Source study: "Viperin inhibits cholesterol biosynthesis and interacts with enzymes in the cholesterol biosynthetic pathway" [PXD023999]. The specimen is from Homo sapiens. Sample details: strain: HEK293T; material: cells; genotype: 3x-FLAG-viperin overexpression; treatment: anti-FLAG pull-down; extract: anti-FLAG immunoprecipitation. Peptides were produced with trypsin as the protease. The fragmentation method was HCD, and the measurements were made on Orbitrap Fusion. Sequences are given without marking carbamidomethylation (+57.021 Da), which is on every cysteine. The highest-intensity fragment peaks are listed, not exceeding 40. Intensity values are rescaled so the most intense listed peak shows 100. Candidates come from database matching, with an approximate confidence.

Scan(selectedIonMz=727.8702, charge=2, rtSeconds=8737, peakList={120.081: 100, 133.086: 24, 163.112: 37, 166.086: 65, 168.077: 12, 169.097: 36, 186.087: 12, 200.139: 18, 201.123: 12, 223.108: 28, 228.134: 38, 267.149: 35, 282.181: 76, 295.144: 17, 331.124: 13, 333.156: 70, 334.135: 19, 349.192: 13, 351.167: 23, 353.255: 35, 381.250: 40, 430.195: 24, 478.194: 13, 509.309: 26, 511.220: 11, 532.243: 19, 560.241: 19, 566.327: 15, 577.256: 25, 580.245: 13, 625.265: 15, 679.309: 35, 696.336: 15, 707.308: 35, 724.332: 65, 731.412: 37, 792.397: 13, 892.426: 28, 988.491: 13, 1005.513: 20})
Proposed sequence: FFTDNVPALVQGF
Match confidence: 99%
Alternative assignments: none in contention
Mods: none; Monoisotopic mass: 1453.7242 Da; Cleavages seen: 9 of 12; From protein: MMS19 nucleotide excision repair protein homolog (MMS19, Q96T76); Residues: 868-880; Species: Homo sapiens; Cleavage: one end was not made by the enzyme; Order not shown by the fragments: T3-D4, P7-A8
Annotated peaks:
120.08,imm. F
166.09,y1
169.10,PA internal
186.09,QG internal
200.14,VQ-CO internal
223.11,y2
228.13,VQ internal
267.15,a2
282.18,PAL internal
295.14,b2
331.12,TDN internal
333.16,y3-H2O
351.17,y3
381.25,VPAL internal
430.20,TDNV internal
478.19,FTDN internal
509.31,PALVQ internal
511.22,b4
566.33,PALVQG internal
625.27,b5
696.34,a6
707.31,b6-NH3
724.33,b6
731.41,y7
892.43,b8
988.49,b9-NH3
1005.51,b9